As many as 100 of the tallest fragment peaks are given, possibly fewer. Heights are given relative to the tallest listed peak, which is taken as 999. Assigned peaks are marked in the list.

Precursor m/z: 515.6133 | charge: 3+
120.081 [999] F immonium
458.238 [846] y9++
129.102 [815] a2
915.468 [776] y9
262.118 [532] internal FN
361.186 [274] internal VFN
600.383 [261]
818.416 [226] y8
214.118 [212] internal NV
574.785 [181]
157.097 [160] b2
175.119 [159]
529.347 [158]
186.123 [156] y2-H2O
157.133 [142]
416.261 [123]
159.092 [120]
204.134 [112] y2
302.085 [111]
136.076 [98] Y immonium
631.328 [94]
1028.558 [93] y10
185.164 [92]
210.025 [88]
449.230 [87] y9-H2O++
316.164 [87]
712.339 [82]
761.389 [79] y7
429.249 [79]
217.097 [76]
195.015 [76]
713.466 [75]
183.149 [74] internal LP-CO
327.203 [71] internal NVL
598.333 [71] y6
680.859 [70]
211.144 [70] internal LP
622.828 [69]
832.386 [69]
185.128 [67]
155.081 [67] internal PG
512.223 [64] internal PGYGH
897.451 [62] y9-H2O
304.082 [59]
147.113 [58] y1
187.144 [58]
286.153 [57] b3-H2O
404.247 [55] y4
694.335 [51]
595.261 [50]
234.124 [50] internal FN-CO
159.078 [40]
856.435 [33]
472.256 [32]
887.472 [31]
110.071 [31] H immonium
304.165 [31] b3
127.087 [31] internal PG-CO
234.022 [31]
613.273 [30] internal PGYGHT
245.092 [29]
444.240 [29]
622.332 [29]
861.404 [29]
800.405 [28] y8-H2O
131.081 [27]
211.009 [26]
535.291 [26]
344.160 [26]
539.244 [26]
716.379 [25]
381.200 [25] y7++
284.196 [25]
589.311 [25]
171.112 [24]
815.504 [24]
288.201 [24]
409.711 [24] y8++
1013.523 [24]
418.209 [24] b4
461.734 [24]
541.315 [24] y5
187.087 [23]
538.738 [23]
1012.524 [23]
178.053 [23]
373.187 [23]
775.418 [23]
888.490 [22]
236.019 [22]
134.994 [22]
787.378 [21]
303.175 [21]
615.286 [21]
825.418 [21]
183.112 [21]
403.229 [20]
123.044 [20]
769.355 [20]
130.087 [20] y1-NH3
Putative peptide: GVFNVLPGYGHTVGK
Estimated probability: 99%
Close rivals: none in contention
Modified residues: none
Molecular formula: C72H109N19O19
Observed mass: 1543.818 Da
Order taken from the database: G1-V2, T12-V13

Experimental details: Source species: Pseudomonas aeruginosa PAO1. Experimental condition: strain: PAO1; material: cell lysate; medium: iron-starvation medium. enzyme=trypsin. The spectra were recorded on Q Exactive.